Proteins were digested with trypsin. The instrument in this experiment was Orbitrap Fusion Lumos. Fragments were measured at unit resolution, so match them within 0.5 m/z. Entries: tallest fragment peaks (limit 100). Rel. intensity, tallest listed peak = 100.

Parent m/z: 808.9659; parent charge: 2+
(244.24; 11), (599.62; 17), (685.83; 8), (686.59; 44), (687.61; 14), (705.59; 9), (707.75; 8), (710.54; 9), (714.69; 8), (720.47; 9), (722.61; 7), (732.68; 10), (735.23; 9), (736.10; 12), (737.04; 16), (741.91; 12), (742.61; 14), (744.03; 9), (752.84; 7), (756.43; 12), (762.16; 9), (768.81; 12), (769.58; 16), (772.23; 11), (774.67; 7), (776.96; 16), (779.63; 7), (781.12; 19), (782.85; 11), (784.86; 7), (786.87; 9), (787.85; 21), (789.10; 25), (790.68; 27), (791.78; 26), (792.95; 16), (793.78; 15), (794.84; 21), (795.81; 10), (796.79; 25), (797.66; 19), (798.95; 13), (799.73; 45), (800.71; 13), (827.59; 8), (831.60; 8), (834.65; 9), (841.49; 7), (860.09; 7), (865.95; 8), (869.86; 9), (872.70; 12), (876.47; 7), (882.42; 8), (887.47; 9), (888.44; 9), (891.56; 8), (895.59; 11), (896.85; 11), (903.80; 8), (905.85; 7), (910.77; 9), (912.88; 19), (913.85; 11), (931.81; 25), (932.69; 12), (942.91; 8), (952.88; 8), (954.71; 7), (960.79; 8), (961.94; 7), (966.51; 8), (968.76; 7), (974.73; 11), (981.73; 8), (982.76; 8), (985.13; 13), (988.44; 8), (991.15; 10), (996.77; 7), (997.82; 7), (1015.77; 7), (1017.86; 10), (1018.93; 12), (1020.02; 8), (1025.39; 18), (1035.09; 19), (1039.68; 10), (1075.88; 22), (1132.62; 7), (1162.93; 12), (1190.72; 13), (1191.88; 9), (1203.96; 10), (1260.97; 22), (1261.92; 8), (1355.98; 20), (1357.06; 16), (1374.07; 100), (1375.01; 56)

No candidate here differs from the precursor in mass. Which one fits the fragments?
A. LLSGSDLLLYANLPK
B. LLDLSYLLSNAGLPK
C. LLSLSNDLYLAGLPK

Choice B, LLDLSYLLSNAGLPK.

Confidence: 99%
Annotated peaks: 1374.07 [b13] | 1375.01 [b13 isotope] | 799.73 [y8] | 686.59 [y7] | 931.81 [b8] | 1075.88 [y10] | 1260.97 [b12] | 1355.98 [b13-H2O] | 912.88 [y9] | 599.62 [y6] | 1357.06 [b13-H2O isotope] | 932.69 [b8 isotope] | 1162.93 [y11] | 1018.93 [b9] | 913.85 [y9 isotope] | 1203.96 [b11] | 705.59 [b6] | 1020.02 [b9 isotope] | 903.80 [a8] | 1261.92 [b12 isotope] | 752.84 [y14++]